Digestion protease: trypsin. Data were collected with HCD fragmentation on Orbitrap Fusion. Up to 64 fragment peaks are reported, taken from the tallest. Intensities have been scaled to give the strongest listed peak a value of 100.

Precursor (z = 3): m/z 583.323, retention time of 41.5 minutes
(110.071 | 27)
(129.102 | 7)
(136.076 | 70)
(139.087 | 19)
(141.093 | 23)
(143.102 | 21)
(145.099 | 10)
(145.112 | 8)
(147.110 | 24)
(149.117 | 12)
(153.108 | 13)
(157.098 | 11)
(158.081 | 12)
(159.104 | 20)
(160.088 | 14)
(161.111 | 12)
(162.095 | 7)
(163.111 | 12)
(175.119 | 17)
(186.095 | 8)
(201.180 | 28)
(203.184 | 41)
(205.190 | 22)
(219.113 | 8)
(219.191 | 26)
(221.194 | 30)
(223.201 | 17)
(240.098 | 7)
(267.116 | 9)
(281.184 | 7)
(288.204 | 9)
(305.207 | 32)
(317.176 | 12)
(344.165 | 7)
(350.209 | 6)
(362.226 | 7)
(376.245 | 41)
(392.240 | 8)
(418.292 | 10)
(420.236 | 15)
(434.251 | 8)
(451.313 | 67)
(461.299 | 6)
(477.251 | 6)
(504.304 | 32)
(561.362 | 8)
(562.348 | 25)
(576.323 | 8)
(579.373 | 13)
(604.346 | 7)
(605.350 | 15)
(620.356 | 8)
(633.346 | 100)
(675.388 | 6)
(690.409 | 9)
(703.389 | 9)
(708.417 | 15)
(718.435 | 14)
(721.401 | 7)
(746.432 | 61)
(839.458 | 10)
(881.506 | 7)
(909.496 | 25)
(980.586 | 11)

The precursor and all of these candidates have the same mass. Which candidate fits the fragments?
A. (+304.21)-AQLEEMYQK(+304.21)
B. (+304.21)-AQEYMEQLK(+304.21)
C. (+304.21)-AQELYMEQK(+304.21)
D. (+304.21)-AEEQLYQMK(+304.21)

The answer is C, (+304.21)-AQELYMEQK(+304.21).

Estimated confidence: almost certain
Explained peaks: 136.076 immonium Y, 376.245 b(1)+, 420.236 y(4)++, 451.313 y(1)+, 504.304 b(2)+, 561.362 y(2)-H2O+, 562.348 y(2)-NH3+, 579.373 y(2)+, 605.350 a(3)+, 633.346 b(3)+, 690.409 y(3)-H2O+, 708.417 y(3)+, 718.435 a(4)+, 746.432 b(4)+, 839.458 y(4)+, 909.496 b(5)+